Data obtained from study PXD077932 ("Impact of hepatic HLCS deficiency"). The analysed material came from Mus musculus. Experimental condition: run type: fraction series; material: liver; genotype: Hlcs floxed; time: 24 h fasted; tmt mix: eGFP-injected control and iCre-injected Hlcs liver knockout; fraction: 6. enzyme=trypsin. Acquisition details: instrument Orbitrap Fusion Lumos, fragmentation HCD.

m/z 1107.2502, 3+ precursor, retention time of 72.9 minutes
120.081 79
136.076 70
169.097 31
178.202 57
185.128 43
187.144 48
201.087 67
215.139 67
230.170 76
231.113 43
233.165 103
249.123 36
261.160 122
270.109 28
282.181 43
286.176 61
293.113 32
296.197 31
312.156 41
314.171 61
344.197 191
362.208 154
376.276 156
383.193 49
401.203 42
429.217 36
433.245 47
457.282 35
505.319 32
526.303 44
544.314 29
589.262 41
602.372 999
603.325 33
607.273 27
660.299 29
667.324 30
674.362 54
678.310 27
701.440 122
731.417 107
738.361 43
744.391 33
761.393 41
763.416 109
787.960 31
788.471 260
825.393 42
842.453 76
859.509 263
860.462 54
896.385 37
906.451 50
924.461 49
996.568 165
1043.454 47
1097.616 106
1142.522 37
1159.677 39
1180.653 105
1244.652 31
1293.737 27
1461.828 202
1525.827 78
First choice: LFTLAESLGGYESLAELPAIM[+15.9949]THASVPEK[+229.1629] (fairly high, 90%)
PTMs: oxidation on M21 and a TMT 6/10/11-plex tag on K29; Molecular formula: C147[13C]4H240N33[15N]O47S; Monoisotopic mass: 3318.7260 Da; Intensity explained: 81%; Bonds covered: 12 of 28; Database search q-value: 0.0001; Protein match: Cystathionine gamma-lyase (Cth, Q8VCN5); Protein's organism: Mus musculus
Peak annotations:
* 602.37 = y_3
* 859.51 = y_6
* 788.47 = y_5
* 1461.83 = y_12-CH4SO
* 344.20 = b_3-H2O
* 996.57 = y_7
* 376.28 = y_1
* 362.21 = b_3
* 261.16 = b_2
* 701.44 = y_4
* 763.42 = y_12^2
* 731.42 = y_12-CH4SO^2
* 1097.62 = y_8
* 1180.65 = y_9-CH4SO
* 233.17 = a_2
* 120.08 = imm(F)
* 1525.83 = y_12
* 230.17 = whole tag
* 136.08 = imm(Y)
* 201.09 = internal AE
* 215.14 = internal TL
* 314.17 = internal LAE
* 286.18 = internal TLA
* 187.14 = internal TL-CO
* 433.25 = internal FTLA
* 185.13 = internal LA
* 231.11 = internal FT-H2O
* 282.18 = internal LPA
* 401.20 = internal LAES
* 429.22 = internal PAIM[+15.9949]
* 249.12 = internal FT
* 457.28 = b_4-H2O
* 744.39 = b_7-H2O
* 293.11 = internal YE
* 505.32 = y_2
* 169.10 = internal PA
* 1244.65 = y_9
* 667.32 = internal PAIM[+15.9949]TH
* 1293.74 = y_10-CH4SO